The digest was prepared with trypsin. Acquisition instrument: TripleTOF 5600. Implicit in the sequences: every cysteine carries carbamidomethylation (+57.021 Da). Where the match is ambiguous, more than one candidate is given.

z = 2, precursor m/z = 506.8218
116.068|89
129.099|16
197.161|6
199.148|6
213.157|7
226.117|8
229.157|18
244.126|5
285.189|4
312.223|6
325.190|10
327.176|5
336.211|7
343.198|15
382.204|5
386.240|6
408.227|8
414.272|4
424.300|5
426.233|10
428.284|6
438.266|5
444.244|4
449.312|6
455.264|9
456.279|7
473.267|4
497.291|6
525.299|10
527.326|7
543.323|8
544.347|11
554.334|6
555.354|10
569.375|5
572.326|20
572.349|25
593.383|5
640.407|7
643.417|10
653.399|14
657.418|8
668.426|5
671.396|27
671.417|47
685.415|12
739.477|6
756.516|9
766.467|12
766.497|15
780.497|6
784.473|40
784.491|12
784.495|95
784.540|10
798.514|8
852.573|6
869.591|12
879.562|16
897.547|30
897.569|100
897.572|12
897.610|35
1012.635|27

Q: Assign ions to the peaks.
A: y2 +LP = 229.157 | b4 = 386.240 | b5 +S = 473.267 | b6 +V = 572.349 | b7 +V = 671.417 | b7^2 = 336.211 | b8 +L = 784.491 | b9 +L = 897.572 | b5-H2O = 455.264 | b6-H2O = 554.334 | b7-H2O = 653.399 | b8-H2O = 766.497 | b9-H2O = 879.562 | a6 = 544.347 | a7 = 643.417 | a9 = 869.591

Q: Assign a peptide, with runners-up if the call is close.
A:
  KTVGSVVLLP (prob. 99%)

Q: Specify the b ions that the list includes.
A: b4, b5, b6, b7, b8 and b9.

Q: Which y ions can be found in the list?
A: y2.

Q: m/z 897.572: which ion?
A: m/z 897.572 is identified as b9, representing the first 9 residues (KTVGSVVLL), charge 1+.

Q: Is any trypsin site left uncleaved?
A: 1: after K1.